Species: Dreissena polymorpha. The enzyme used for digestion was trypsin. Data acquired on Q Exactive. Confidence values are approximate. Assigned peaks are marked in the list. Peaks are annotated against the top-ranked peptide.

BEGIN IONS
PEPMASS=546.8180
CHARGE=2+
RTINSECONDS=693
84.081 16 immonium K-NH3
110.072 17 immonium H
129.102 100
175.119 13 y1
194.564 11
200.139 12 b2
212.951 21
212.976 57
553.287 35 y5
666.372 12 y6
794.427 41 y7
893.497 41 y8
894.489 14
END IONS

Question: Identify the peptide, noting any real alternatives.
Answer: AKVQLHSGPR [0.99]

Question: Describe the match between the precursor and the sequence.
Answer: m/z calculated: 546.8173. Resulting error: +1.3 ppm.

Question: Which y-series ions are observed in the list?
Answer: y1, y5, y6, y7 and y8.

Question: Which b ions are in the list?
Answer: b2.

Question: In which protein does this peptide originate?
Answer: Uncharacterized protein (DPMN_094886, A0A9D4L5H9), residues 504 to 513.